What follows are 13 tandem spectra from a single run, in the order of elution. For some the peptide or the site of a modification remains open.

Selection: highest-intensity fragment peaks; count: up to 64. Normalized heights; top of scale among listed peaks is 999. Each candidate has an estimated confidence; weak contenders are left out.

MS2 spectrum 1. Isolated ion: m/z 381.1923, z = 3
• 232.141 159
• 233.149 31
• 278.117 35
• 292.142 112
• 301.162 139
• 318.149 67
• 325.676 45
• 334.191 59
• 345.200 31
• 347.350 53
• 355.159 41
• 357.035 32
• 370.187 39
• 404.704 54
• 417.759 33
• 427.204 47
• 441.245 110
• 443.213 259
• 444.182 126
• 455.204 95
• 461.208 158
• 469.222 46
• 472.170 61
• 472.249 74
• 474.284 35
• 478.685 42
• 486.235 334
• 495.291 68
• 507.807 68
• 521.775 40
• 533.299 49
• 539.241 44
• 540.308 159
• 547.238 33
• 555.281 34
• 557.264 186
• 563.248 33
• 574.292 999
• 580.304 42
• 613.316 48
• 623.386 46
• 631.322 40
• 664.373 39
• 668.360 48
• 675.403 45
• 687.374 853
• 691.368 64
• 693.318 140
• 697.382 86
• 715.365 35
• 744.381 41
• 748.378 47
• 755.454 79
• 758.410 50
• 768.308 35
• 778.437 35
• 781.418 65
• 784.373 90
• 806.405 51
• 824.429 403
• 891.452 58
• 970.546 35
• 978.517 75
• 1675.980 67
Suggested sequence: VAM[Oxidation]HILNN[Deamidated]GR, probability 85%
Molecular formula: C47H80N16O15S | Protein match: Very long-chain specific acyl-CoA dehydrogenase, mitochondrial (ACADVL, P49748) | Location: 332-341 | Precursor neutral mass: 1140.555 Da
Peaks accounted for: y5 574.29; y6 687.37; y7 824.43; y8^2 486.24; y5-17 557.26; y2 232.14; y4 461.21; y4-17 444.18; b4 455.20; b3 318.15; int AM[Oxidation]HI 469.22

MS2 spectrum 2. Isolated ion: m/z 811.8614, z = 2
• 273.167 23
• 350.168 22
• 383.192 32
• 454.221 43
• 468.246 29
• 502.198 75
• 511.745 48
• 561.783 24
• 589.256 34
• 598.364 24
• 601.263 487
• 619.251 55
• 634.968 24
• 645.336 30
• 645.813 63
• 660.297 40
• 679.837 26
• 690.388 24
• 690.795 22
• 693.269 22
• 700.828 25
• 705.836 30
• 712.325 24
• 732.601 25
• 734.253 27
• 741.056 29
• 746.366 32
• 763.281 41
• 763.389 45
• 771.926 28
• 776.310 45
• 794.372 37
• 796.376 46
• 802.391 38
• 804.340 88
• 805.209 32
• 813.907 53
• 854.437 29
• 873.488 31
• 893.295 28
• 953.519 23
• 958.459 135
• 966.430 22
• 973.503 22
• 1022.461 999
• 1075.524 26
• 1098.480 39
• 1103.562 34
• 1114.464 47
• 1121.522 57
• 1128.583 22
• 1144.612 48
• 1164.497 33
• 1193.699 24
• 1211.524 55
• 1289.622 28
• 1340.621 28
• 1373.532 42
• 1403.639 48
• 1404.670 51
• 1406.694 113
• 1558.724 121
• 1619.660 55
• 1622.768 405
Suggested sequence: no reliable match
Precursor neutral mass: 1621.708 Da

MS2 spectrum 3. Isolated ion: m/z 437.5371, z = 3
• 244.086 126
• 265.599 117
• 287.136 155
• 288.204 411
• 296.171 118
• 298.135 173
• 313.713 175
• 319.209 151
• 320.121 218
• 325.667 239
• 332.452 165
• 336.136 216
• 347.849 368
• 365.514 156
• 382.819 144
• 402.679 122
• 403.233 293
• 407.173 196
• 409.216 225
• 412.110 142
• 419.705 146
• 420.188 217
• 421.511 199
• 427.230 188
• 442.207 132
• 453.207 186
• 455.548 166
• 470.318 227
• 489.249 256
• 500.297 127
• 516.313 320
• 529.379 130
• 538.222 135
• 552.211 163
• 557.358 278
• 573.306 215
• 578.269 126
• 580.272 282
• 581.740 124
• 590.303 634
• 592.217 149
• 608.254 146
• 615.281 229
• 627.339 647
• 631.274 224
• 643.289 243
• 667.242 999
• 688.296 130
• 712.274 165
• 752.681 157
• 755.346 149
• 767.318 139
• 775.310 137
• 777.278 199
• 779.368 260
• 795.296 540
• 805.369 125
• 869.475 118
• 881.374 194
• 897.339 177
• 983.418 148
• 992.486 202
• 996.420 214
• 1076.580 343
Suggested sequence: YHAVGDQLDLR with an aluminium ion in place of three protons (+23.958 Da) (unlocalised), probability 30%
Precursor neutral mass: 1309.589 Da
Peaks accounted for: b6 667.24; y5-17 627.34; b7 795.30; y2 288.20; y4 516.31; y3 403.23; y9-18 992.49; b7-18 777.28

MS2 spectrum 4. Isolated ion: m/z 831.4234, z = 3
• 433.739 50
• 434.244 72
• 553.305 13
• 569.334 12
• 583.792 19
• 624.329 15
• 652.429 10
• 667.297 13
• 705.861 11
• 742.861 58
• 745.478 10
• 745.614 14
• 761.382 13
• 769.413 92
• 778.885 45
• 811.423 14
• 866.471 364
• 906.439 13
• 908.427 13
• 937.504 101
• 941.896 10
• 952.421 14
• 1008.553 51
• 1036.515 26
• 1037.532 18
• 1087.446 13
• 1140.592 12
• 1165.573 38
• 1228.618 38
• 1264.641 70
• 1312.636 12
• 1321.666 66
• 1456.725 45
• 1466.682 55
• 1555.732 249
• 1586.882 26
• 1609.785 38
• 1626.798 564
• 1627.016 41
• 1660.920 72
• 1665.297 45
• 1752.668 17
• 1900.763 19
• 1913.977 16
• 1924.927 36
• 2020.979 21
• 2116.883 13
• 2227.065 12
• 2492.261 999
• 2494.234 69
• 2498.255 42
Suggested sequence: QLRPEHFQEVGYAAPP[Oxidation]SPPLSR, probability 35%
Precursor neutral mass: 2491.248 Da
Peaks accounted for: parent 2492.26; b14 1626.80; y8 866.47; y9 937.50; y7 769.41; b10 1264.64; b11 1321.67; b12^2 742.86; y10 1008.55; y8^2 433.74; y14 1456.73; y12 1228.62; b14-17 1609.79; b9 1165.57; b8 1036.52; b18 2020.98; y5 569.33

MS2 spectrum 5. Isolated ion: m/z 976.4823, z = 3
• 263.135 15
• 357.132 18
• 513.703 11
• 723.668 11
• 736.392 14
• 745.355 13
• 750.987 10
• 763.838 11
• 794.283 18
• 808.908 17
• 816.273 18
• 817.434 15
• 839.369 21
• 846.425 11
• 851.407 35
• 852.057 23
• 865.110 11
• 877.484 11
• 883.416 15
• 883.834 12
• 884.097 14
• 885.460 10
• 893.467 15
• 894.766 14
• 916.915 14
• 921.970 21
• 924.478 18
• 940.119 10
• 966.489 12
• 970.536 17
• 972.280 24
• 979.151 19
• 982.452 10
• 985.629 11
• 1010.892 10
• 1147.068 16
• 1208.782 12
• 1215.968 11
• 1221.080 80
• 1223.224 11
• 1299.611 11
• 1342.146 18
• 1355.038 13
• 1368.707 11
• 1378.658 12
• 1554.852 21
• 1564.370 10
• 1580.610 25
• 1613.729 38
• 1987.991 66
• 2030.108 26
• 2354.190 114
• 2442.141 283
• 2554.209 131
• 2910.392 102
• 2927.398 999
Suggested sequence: SSAQLSD[Dehydrated]GNVGSGATGSRPEGLAAVDIGSER, probability 15% or SSAQLS[Dehydrated]DGNVGSGATGSRPEGLAAVDIGSER, probability 10% or SSAQLSDGNVGS[Dehydrated]GATGSRPEGLAAVDIGSER, probability 10%
The site of the modification is ambiguous.
Precursor neutral mass: 2926.425 Da
Peaks accounted for, taking the likeliest candidate: parent 2927.40; y27 2554.21; y26^2 1221.08; y19^2 921.97; b4-17 357.13; y18^2 893.47; y28^3 894.77; y8 846.43

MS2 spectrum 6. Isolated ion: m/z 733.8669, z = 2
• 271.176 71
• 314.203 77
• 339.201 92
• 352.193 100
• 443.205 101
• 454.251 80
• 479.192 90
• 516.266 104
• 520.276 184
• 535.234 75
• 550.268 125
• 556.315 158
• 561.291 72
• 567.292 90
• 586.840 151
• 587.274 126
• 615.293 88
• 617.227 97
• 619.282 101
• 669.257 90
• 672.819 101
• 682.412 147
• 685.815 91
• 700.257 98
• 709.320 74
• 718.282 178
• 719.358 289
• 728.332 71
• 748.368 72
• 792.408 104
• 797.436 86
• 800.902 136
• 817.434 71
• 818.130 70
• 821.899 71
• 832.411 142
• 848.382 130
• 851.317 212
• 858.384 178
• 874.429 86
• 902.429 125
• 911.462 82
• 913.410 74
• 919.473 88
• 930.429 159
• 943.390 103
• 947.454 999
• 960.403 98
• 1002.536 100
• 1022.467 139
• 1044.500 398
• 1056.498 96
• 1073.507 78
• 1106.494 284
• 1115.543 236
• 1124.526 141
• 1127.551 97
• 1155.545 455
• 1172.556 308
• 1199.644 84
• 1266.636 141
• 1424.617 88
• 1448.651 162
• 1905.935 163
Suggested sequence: VITNQYNNPAGLY, probability 99%
Molecular formula: C66H99N17O21 | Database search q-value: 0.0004 | Protein match: PDZ and LIM domain protein 1 (PDLIM1, O00151) | Location: 139-151 | Precursor neutral mass: 1465.719 Da | Termini: one end was not made by the enzyme
Peaks accounted for: b8 947.45; b11-17 1155.55; b9 1044.50; b11 1172.56; b6 719.36; b10 1115.54; y5 520.28; b8-17 930.43; b5 556.32; y9-17 1022.47; y3 352.19; int PAGL 339.20; b3 314.20; y7 748.37

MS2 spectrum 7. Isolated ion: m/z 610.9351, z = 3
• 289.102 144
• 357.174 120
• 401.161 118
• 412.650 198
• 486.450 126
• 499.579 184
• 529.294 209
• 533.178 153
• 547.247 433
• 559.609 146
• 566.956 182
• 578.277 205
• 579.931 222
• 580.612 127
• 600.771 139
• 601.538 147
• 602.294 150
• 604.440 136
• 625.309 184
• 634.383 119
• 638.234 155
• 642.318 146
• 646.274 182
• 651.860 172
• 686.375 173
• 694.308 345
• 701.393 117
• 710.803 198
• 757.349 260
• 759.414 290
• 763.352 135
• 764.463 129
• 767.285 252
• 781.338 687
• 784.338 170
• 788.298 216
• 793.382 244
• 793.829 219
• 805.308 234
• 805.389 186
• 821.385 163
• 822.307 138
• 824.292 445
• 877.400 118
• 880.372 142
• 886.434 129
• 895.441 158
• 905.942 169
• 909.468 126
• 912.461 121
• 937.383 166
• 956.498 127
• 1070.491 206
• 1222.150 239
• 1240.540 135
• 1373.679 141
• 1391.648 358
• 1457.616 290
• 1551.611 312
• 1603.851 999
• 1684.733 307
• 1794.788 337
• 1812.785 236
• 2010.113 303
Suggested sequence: AGVEEQEGLLSFQEDR with an aluminium ion in place of three protons (+23.958 Da); the site is not settled, probability 90%
Protein match: Envoplakin (EVPL, Q92817) | Location: 1414-1429 | Precursor neutral mass: 1829.783 Da
Peaks accounted for: y6 781.34; b8 824.29; y4 547.25; y5 694.31; y14-18 1684.73; y12-17 1457.62; b7 767.29; y13-17^2 793.83; b9 937.38; y15^2 880.37; y10-17^2 600.77; y6-18 763.35; b4 357.17; y7-17 877.40

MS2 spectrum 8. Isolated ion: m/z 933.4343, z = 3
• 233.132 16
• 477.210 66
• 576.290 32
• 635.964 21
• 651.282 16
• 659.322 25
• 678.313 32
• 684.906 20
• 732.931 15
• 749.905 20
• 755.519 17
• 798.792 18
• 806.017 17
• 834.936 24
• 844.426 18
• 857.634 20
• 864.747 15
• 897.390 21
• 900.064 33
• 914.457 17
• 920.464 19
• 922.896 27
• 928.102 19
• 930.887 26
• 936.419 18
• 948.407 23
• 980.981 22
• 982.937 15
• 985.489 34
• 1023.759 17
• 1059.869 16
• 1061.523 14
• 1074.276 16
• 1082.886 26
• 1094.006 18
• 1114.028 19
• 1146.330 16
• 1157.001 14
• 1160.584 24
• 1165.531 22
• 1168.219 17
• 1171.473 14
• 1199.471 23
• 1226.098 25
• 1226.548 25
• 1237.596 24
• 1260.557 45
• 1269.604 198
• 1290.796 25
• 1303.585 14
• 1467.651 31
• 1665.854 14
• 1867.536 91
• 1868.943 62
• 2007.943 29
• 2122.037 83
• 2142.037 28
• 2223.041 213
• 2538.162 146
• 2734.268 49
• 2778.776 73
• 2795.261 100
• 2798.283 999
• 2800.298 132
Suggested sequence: M[Oxidation]ISEVTGGVSDTISYRDFVNMM[Dioxidation]LGK, probability 15% or M[Oxidation]ISEVTGGVSDTISYRDFVNM[Dioxidation]MLGK, probability 15%
The site of the modification is ambiguous.
Precursor neutral mass: 2797.281 Da
Peaks accounted for, taking the likeliest candidate: y20 2223.04; y23^2 1269.60; y23 2538.16; b4 477.21; y17 2007.94; y22^2 1226.10; a2 233.13

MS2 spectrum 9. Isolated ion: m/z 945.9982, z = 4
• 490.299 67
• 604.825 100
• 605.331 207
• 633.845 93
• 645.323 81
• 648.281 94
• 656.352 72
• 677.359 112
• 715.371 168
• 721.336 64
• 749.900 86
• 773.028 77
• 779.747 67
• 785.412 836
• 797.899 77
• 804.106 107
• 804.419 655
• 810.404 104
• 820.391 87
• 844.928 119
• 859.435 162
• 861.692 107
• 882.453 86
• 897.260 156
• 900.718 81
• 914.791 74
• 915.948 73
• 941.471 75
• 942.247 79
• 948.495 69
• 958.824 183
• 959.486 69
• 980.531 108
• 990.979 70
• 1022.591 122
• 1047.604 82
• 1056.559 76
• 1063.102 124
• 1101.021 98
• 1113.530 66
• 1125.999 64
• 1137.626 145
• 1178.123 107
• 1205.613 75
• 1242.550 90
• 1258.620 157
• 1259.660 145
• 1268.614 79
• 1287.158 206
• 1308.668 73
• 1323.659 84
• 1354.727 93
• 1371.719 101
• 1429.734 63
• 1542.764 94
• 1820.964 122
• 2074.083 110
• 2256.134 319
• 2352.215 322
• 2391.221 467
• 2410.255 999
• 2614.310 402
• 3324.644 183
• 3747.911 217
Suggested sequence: no peptide assigned
Precursor neutral mass: 3779.964 Da

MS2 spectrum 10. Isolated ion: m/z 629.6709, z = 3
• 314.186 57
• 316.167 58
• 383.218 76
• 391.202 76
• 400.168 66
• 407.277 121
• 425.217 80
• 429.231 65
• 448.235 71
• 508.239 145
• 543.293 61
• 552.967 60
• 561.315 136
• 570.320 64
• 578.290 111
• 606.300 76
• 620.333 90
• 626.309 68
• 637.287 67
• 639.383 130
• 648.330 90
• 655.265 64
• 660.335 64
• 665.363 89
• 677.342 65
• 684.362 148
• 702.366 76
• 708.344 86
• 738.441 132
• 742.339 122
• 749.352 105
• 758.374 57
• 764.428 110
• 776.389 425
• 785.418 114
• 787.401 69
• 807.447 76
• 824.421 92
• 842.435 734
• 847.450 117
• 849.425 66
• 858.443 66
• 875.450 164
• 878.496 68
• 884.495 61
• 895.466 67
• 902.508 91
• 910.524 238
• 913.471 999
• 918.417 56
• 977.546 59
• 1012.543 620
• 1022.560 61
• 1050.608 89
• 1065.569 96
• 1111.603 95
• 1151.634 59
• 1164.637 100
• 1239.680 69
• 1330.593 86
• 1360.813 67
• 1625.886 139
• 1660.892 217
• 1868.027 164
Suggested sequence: AVSFK[Formyl]SQVVAGTNYFIK, probability 75% or [Formyl]-AVSFKSQVVAGTNYFIK, probability 10%
The site of the modification is ambiguous.
Protein match: Cystatin-B (CSTB, P04080) | Location: 40-56 | Precursor neutral mass: 1885.991 Da
Peaks accounted for, taking the likeliest candidate: y8 913.47; y7 842.44; y9 1012.54; b7 776.39; b8 875.45; y5 684.36; y6 785.42; y10 1111.60; y7-18 824.42; y11^2 620.33; b6 648.33; y8-18^2 448.24; y11 1239.68; y8-18 895.47; b8-17 858.44; b8-18^2 429.23; y4 570.32; b5-18 543.29; b7-18 758.37

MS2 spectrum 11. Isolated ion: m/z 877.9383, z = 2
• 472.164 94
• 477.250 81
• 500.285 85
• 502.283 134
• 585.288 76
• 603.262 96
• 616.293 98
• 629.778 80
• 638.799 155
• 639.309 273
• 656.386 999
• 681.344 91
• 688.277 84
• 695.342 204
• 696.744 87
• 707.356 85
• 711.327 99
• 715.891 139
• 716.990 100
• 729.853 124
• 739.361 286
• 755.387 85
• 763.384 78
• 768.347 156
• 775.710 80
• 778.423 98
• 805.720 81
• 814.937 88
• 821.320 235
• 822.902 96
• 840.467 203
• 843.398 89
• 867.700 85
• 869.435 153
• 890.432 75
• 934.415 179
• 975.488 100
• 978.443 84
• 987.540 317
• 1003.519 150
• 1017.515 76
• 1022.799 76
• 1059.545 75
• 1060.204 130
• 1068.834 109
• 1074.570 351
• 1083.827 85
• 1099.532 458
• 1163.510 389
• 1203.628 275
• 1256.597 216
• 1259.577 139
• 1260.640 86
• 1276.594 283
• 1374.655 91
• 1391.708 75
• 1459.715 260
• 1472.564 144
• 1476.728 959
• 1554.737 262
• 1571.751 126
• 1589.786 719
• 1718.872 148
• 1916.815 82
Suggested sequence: SIIWRPSFSEGTDLF, probability 99%
Molecular formula: C82H119N19O24 | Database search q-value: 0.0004 | Protein match: Alpha-2-macroglobulin-like protein 1 (A2ML1, A8K2U0) | Location: 658-672 | Precursor neutral mass: 1753.862 Da | Termini: one end was not made by the enzyme
Peaks accounted for: b5 656.39; b13 1476.73; b14 1589.79; b9 1074.57; b8 987.54; b10 1203.63; y13 1554.74; b7 840.47; y7 768.35; parent-17^2 869.44; b13-18^2 729.85; b12^2 681.34; b11 1260.64; b4 500.29

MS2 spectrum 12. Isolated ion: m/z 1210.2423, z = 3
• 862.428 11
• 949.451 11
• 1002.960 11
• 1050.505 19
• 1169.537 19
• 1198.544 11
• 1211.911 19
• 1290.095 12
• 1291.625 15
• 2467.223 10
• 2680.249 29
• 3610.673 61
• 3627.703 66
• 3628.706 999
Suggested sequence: ITGGSHFYVSDEAQNN[Deamidated]GLIDAFGALTSGNTDLSQK, probability 45% or ITGGSHFYVSDEAQN[Deamidated]NGLIDAFGALTSGNTDLSQK, probability 10%
The site of the modification is ambiguous.
Precursor neutral mass: 3627.705 Da
Peaks accounted for, taking the likeliest candidate: parent 3628.71; b26 2680.25; b22^2 1169.54; y10 1050.51; y13 1291.63; b25^2 1290.10; b19^2 1002.96; y8 862.43; y9 949.45

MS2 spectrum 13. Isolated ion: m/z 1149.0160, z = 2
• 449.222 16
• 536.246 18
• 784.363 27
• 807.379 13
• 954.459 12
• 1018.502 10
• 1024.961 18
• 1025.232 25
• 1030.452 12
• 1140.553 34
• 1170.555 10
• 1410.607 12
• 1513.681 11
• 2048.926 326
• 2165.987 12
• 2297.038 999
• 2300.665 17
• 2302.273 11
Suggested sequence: TFPGFFSPM[Dioxidation]LGEFVSETESR, probability 40%
Precursor neutral mass: 2296.017 Da
Peaks accounted for: parent 2297.04; y18 2048.93; b7 784.36; int PGFFS 536.25; y18^2 1024.96; y7 807.38; y8 954.46; y13 1513.68

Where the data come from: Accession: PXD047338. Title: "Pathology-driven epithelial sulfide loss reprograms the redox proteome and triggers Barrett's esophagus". Organism(s): Homo sapiens. Sample conditions: material: esophageal biopsy. Cleavage enzyme: trypsin. The instrument in this experiment was timsTOF Pro 2.